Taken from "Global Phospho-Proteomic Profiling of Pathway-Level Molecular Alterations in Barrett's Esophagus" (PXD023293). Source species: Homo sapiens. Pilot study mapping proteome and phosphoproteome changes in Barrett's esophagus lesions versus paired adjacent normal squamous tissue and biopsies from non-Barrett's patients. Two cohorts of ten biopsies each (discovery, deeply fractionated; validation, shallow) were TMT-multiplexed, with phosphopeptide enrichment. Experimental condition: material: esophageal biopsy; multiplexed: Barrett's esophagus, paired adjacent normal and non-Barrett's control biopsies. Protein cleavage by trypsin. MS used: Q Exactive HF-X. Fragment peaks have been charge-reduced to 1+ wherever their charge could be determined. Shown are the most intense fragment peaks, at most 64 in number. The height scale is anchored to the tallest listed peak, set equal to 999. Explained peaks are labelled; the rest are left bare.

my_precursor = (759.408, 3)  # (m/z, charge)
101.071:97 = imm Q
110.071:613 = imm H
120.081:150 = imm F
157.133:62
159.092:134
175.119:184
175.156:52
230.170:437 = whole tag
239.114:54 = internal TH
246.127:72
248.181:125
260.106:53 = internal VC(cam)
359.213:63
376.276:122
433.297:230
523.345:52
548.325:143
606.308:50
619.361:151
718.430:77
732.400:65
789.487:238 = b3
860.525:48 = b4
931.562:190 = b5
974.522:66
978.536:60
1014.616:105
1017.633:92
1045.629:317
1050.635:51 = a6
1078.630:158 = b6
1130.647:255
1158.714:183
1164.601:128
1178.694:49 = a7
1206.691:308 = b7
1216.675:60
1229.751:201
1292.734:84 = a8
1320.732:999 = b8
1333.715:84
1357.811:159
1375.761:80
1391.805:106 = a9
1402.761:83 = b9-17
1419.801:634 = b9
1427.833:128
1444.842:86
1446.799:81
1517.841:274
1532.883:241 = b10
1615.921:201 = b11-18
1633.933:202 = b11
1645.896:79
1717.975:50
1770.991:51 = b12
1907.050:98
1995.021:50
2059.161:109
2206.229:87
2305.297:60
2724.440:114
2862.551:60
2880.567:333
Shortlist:
1) (tmt)-SK(tmt)DAAFQNVLTHVC(cam)LD - 99%
Modified residues: a TMT 6/10/11-plex tag on the N-terminus, a TMT 6/10/11-plex tag on K2 and carbamidomethylation on C14
Measured neutral mass: 2275.202 Da
Order taken from the database: S1-D3, V13-D16